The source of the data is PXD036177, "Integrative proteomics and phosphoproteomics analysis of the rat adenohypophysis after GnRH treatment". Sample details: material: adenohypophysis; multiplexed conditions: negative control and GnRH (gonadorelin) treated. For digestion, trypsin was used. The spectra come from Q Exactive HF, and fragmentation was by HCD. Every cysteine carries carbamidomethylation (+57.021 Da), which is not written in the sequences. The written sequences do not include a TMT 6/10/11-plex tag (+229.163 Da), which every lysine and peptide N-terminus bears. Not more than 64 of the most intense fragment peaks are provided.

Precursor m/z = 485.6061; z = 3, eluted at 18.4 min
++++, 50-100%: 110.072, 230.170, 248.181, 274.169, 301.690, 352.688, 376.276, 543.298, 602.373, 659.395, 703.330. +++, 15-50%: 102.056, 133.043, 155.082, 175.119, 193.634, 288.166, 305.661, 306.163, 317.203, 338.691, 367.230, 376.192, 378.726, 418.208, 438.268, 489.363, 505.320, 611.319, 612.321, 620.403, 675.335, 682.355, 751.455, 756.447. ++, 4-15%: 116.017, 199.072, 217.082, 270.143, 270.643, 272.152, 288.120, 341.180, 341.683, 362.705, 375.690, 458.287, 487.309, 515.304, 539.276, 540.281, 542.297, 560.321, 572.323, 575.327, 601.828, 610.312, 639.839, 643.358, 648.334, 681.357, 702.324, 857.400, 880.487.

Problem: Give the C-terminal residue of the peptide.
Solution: K = lysine.

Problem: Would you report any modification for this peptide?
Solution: No, nothing to report.

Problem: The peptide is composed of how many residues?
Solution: Peptide length = 8 residues.

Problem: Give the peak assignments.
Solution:
376.276 → y1
489.363 → y2
620.403 → y3
751.455 → y4
880.487 → y5
367.230 → b1
438.268 → b2
575.327 → b3
288.166 → b3 2+
352.688 → b4 2+
418.208 → b5 2+
540.281 → b7 2+
102.056 → E immonium
110.072 → H immonium
230.170 → cleaved tag

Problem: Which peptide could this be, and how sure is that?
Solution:
  HAHEMMLK: 99%

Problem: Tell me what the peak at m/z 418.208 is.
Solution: m/z 418.208 is identified as b5 2+, representing the first 5 residues (HAHEM), charge 2+.

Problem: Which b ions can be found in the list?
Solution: b1, b2, b3, b4, b5 and b7.

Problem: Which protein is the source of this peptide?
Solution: Syntaxin-binding protein 5 (Stxbp5, Q9WU70), residues 1136 to 1143.